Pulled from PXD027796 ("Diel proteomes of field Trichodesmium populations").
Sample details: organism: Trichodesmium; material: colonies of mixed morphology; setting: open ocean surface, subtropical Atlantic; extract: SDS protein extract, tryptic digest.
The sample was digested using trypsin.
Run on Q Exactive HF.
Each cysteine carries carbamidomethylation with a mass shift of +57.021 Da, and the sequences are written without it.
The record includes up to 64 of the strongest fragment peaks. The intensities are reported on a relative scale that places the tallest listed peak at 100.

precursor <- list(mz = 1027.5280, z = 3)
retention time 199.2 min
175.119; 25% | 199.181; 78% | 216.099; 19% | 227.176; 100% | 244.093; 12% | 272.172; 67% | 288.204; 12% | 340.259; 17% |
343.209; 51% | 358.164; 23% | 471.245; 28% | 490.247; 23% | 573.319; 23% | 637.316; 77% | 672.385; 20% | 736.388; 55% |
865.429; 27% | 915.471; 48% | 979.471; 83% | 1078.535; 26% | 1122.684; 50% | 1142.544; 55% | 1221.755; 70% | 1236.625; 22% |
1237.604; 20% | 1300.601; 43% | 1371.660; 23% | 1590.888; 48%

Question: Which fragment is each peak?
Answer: y1 175.119, y2 272.172, y3 343.209, y4 490.247, y5 637.316, y6 736.388, y7 865.429, y8 979.471, y9 1142.544, y11 1300.601, b2 227.176, b3 340.259, b10 1122.684, b11 1221.755, y5-64 573.319, y6-64 672.385, y8-64 915.471, y9-64 1078.535, a2 199.181, int(SQ) 216.099, int(NE) 244.093, int(LDE) 358.164, int(LLDE) 471.245

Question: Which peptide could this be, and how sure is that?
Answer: LLLDEIGLRVVSQATGDGTYNEVFM[Oxidation]APR (near certain)

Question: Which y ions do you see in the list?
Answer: y1, y2, y3, y4, y5, y6, y7, y8, y9 and y11.

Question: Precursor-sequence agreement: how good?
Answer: Error -0.9 ppm vs. calculated m/z 1027.5289.